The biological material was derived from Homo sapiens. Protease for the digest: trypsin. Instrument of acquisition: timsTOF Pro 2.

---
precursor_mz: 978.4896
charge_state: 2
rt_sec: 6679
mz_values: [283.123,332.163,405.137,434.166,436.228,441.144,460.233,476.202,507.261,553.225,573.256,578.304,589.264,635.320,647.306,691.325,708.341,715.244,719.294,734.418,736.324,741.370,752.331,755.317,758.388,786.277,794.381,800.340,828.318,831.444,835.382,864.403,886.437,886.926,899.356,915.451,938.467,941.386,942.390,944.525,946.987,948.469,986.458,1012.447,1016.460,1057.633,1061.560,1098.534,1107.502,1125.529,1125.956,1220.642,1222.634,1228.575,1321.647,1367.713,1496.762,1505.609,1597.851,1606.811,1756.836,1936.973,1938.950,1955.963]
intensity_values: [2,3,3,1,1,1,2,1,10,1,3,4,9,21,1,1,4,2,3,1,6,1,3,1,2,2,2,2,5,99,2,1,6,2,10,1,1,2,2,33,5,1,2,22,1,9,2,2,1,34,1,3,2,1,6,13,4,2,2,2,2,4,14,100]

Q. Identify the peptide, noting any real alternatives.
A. LAM(ox)QEFM(diox)ILPVGAANFR
Confidence in the match: 90%

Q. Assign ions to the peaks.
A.
332.163,b3
436.228,y3
507.261,y4
578.304,y5
589.264,b5
635.320,y6
708.341,a6
719.294,b6-NH3
736.324,b6
831.444,y8
886.437,y15++
899.356,b7
944.525,y9
1012.447,b8
1107.502,b9-H2O
1125.529,b9
1220.642,y11
1321.647,b11
1367.713,y12
1496.762,y13
1606.811,y14-H2O
1955.963,precursor

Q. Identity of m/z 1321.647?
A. That's b11 at m/z 1321.647, in other words the first 11 residues (LAMQEFMILPV), charge 1+.

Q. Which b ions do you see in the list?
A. b3, b5, b6, b7, b8, b9 and b11.

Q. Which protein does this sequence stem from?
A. Alpha-enolase (ENO1, P06733), residues 163 to 179.

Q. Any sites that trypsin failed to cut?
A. None.